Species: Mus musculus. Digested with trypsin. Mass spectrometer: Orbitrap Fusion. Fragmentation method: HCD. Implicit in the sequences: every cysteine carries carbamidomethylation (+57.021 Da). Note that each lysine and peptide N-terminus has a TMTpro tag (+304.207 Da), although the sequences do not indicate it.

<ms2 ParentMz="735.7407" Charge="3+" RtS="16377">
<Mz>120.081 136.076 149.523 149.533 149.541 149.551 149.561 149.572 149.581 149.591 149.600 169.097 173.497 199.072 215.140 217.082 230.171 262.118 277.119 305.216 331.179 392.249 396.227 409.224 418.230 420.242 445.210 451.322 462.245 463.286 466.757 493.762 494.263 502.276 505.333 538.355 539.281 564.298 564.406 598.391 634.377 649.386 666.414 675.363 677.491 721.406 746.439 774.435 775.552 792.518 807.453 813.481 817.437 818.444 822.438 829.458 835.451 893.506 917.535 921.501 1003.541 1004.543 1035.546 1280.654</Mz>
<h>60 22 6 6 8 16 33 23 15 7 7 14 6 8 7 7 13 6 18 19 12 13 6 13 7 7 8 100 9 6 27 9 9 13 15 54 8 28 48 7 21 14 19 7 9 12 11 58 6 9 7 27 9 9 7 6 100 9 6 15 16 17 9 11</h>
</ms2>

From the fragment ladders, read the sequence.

At charge 3+, a precursor m/z of 735.7407 gives a neutral mass of 2204.200 Da.

y series, read from the C-terminus, beginning at water plus a proton (19.018):
y1 451.322: +432.304 = K(+304.21)
y2 538.355: +87.033 = S
y3 666.414: +128.059 = Q
y4 813.481: +147.067 = F
From the last y ion to the intact peptide (MH+): 1391.73 = a gap, left open

Start at 1.007 (a proton) and follow the b series from the N-terminus:
b1 392.249: +391.242 = S with the terminal +304.21
b2 505.333: +113.084 = L/I
b3 634.377: +129.044 = E
b4 721.406: +87.029 = S
b5 835.451: +114.045 = N
b7 1003.541: +168.090 = a gap that fits A + P (order open)

The complement of y 813.481 lies 389.19 from b 1003.541: a gap, left open

Reading, N- to C-terminus: SLESN{168.090}{389.19}FQSK (unresolved stretches are given as masses). Each L may be isoleucine.

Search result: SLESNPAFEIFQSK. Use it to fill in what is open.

PA weighs 168.090, for the gap of 168.090.
FEI weighs 389.195, for the gap of 389.19.
The peptide's calculated mass is 2204.197 Da.

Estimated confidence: 99%
Peak identities: 451.322 = y1 +K, 538.355 = y2 +S, 666.414 = y3 +Q, 813.481 = y4 +F, 392.249 = b1 +S, 505.333 = b2 +L, 634.377 = b3 +E, 721.406 = b4 +S, 835.451 = b5 +N, 1003.541 = b7 +PA, 649.386 = y3-NH3, 817.437 = b5-H2O, 807.453 = a5, 169.097 = internal PA, 199.072 = internal ES-H2O, 217.082 = internal ES, 277.119 = internal FE, 445.210 = internal PAFE, 120.081 = imm. F, 305.216 = whole tag, 818.444 = b5-H2O iso1, 1004.543 = b7 iso1